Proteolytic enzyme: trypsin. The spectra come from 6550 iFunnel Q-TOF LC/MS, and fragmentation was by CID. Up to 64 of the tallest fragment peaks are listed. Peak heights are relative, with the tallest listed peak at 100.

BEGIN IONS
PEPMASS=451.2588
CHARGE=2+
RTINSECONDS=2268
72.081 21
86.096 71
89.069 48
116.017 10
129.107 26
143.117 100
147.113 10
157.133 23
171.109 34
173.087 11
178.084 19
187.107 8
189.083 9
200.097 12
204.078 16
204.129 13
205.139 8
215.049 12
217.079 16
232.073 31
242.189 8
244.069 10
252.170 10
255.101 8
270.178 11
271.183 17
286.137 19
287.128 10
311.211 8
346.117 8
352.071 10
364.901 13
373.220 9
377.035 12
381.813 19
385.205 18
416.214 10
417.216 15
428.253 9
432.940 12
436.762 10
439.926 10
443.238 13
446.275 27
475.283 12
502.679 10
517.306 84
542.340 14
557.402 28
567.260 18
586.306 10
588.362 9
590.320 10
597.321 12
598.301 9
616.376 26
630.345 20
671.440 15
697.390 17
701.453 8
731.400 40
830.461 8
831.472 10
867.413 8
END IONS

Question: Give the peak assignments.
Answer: 72.081 imm V, 86.096 imm L/I, 143.117 a2, 171.109 b2, 286.137 b3, 385.205 b4, 428.253 y4-H2O, 446.275 y4, 517.306 y5, 616.376 y6, 731.400 y7, 830.461 y8

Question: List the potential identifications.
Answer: AVDVASLAR
ID confidence: 0.99
Probably co-isolated: AC(cam)NALLLK/2 at m/z 451.76, with 147.113 y1, 232.073 b2, 346.117 b3, 557.402 y5, 671.440 y6, 831.472 y7